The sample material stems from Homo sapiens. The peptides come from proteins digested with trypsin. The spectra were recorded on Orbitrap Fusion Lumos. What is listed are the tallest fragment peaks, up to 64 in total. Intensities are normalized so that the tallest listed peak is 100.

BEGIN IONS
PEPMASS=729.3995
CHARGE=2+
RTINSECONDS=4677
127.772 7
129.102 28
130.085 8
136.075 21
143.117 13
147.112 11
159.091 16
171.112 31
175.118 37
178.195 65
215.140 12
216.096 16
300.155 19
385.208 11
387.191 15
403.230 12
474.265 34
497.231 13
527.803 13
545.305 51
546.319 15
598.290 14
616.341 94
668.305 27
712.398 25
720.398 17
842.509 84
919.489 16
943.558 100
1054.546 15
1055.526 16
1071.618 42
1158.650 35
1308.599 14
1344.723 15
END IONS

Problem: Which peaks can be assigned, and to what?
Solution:
- 175.118: y1
- 403.230: y3
- 474.265: y4
- 545.305: y5
- 616.341: y6
- 842.509: y8
- 943.558: y9
- 1071.618: y10
- 1158.650: y11
- 1344.723: y13
- 171.112: b2
- 300.155: b3
- 387.191: b4
- 712.398: y7-NH3
- 527.803: y10-NH3++
- 497.231: b5-H2O
- 598.290: b6-H2O
- 143.117: a2
- 720.398: p-H2O++
- 215.140: int TL
- 216.096: int SQ

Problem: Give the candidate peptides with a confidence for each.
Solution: LGESQTLLAAAVER, probability 99%

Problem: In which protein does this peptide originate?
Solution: TATA element modulatory factor (TMF1, P82094), residues 800 to 813.

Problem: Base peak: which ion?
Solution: The signal at m/z 943.558 is annotated y9: the last 9 residues (TLLAAAVER), charge 1+.